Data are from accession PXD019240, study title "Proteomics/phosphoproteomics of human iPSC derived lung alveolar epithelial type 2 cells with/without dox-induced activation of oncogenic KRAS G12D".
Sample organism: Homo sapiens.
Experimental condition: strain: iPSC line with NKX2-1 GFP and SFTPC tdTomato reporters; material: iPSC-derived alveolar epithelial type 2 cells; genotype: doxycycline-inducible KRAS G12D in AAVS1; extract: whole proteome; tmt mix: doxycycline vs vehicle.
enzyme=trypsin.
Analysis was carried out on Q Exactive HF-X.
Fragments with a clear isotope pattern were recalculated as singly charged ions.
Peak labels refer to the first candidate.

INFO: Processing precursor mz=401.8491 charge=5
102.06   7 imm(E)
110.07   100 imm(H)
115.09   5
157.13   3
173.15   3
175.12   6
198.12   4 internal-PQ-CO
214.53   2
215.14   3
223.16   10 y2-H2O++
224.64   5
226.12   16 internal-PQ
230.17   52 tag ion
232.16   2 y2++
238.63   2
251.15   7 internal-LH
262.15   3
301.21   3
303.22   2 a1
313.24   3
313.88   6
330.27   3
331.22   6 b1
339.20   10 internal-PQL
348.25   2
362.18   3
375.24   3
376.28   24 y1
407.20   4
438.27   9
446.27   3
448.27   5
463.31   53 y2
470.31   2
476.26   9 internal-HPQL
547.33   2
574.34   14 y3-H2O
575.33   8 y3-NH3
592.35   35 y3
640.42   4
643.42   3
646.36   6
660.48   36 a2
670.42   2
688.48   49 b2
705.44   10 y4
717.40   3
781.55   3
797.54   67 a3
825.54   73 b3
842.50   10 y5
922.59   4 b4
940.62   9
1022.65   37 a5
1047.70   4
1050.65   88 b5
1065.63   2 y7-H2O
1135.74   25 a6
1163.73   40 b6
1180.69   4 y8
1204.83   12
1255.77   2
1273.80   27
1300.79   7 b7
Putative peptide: [+229.1629]-TK[+229.1629]HPQLHIESK[+229.1629] (secure, 99%)
Modified residues: a TMT 6/10/11-plex tag on the N-terminus, a TMT 6/10/11-plex tag on K2 and a TMT 6/10/11-plex tag on K11
Precursor error: +0.1 ppm
Cleavages seen: 10 of 10
Order not shown by the fragments: none